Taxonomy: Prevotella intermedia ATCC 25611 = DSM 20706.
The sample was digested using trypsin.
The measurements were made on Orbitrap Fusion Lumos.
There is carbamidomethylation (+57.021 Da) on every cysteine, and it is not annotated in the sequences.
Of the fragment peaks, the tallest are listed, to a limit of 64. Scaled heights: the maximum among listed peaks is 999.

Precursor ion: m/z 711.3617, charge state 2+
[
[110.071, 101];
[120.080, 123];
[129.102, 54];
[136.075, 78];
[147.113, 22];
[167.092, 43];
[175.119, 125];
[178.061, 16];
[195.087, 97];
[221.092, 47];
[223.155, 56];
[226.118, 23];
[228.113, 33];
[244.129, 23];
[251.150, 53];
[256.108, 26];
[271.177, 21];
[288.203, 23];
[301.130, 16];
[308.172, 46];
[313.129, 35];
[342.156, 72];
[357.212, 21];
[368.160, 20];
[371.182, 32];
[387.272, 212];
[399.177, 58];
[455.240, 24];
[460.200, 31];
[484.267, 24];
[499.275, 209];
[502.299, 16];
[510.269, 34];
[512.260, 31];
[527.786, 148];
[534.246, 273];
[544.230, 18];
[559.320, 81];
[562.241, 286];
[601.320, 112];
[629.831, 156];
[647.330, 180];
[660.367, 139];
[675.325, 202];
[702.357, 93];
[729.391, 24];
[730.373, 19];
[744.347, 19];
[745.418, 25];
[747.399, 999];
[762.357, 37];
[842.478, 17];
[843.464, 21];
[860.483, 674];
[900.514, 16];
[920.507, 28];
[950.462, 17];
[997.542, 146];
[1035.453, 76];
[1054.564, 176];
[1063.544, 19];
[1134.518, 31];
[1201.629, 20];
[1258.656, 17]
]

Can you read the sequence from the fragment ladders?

Precursor m/z 711.3617 at 2+ works out to 1420.709 Da neutral mass.

y ladder as read from the C-terminus, with water plus a proton (19.018) as the base:
y1 175.119: +156.101 = R
y2 288.203: +113.084 = L/I
y3 387.272: +99.069 = V
y4 502.299: +115.027 = D
y5 559.320: +57.021 = G
y6 660.367: +101.047 = T
y7 747.399: +87.032 = S
y8 860.483: +113.084 = L/I
y9 997.542: +137.059 = H
y10 1054.564: +57.022 = G
y11 1201.629: +147.065 = F
y12 1258.656: +57.027 = G
From the last y ion to the intact peptide (MH+): 163.06 = Y

b ions in order from the N-terminus, measured from a proton (1.007):
b2 221.092: +220.085 = a gap that fits G + Y (order open)
b3 368.160: +147.068 = F
b5 562.241: +194.081 = a gap that fits G + H (order open)
b6 675.325: +113.084 = L/I
b7 762.357: +87.032 = S
b 1035.453: +273.096 = a gap that fits C(+57.02) + L/I, or S + W (order open)
b 1134.518: +99.065 = V
From: last b ion; to: whole peptide (MH+ - H2O); difference: 269.19 = a gap that fits L/I + R (order open)

For the matched peptide, YGFGHISTGDVLR, the calculated mass is 1420.710 Da. The mass differences alone cannot distinguish L from I.

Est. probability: 0.99
Labelled peaks: 175.119 y1, 288.203 y2, 387.272 y3, 502.299 y4, 559.320 y5, 660.367 y6, 747.399 y7, 860.483 y8, 997.542 y9, 499.275 y9^2+, 1054.564 y10, 527.786 y10^2+, 1201.629 y11, 601.320 y11^2+, 1258.656 y12, 629.831 y12^2+, 221.092 b2, 368.160 b3, 562.241 b5, 675.325 b6, 762.357 b7, 1035.453 b10, 1134.518 b11, 271.177 y2-NH3, 729.391 y7-H2O, 730.373 y7-NH3, 842.478 y8-H2O, 843.464 y8-NH3, 544.230 b5-H2O, 744.347 b7-H2O, 534.246 a5, 647.330 a6, 702.357 parent-H2O^2+, 167.092 int. GH-CO, 195.087 int. GH, 223.155 int. HI-CO, 251.150 int. HI, 308.172 int. GHI, 342.156 int. FGH, 399.177 int. GFGH, 455.240 int. FGHI, 110.071 immonium H, 120.080 immonium F, 136.075 immonium Y